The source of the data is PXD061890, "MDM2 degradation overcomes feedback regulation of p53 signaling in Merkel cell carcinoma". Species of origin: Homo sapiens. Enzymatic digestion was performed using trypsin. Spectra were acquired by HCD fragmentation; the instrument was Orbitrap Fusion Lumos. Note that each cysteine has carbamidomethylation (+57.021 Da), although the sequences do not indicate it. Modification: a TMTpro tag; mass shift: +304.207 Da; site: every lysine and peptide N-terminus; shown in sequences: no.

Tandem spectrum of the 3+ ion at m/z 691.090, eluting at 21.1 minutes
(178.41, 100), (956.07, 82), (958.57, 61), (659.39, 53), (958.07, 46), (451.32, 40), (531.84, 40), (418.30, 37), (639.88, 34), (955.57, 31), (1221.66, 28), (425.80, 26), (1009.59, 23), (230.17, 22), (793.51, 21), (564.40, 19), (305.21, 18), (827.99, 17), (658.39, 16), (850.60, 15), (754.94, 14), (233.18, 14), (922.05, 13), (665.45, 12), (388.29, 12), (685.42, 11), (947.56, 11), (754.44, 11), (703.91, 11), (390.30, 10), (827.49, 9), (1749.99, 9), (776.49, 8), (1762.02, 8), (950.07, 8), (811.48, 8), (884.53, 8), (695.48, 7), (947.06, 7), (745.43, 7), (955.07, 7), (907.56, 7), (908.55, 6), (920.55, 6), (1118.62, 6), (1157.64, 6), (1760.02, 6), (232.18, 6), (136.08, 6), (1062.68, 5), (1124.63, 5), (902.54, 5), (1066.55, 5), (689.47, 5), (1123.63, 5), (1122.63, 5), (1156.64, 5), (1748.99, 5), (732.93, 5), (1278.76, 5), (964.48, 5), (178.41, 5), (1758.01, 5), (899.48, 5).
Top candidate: IKPDTDQTLK, confident
Mods: only the fixed ones; Molecular formula: C74[13C]21H162N16[15N]6O27; Monoisotopic mass: 2070.2506 Da; Bonds covered: 8 of 9; Protein: Zinc finger protein ubi-d4 (DPF2, Q92785); Location: 98-107; Species: Homo sapiens; Cleavage: one end was not made by the enzyme; Stretches of unproven order: P3-D4
What each peak is:
(178.41, 100) <?>, (956.07, 82) <?>, (958.57, 61) <?>, (659.39, 53) <?>, (958.07, 46) <?>, (451.32, 40) <y1>, (531.84, 40) <b4^2>, (418.30, 37) <b1>, (639.88, 34) <b6^2>, (955.57, 31) <?>, (1221.66, 28) <y8>, (425.80, 26) <b2^2>, (1009.59, 23) <y6>, (230.17, 22) <?>, (793.51, 21) <y4>, (564.40, 19) <y2>, (305.21, 18) <tag ion>, (827.99, 17) <y9^2 M+1>, (658.39, 16) <?>, (850.60, 15) <b2>, (754.94, 14) <b8^2 M+1>, (233.18, 14) <?>, (922.05, 13) <?>, (665.45, 12) <y3>, (388.29, 12) <?>, (685.42, 11) <precursor-NH3^3>, (947.56, 11) <?>, (754.44, 11) <b8^2>, (703.91, 11) <b7^2>, (390.30, 10) <a1>, (827.49, 9) <y9^2>, (1749.99, 9) <?>, (776.49, 8) <y4-NH3>, (1762.02, 8) <?>, (950.07, 8) <?>, (811.48, 8) <?>, (884.53, 8) <?>, (695.48, 7) <?>, (947.06, 7) <?>, (745.43, 7) <b8-H2O^2>, (955.07, 7) <?>, (907.56, 7) <?>, (908.55, 6) <y5>, (920.55, 6) <?>, (1118.62, 6) <?>, (1157.64, 6) <?>, (1760.02, 6) <?>, (232.18, 6) <?>, (136.08, 6) <?>, (1062.68, 5) <b4>, (1124.63, 5) <?>, (902.54, 5) <?>, (1066.55, 5) <?>, (689.47, 5) <?>, (1123.63, 5) <?>, (1122.63, 5) <?>, (1156.64, 5) <?>, (1748.99, 5) <?>, (732.93, 5) <?>, (1278.76, 5) <b6>, (964.48, 5) <?>, (178.41, 5) <?>, (1758.01, 5) <?>, (899.48, 5) <?>.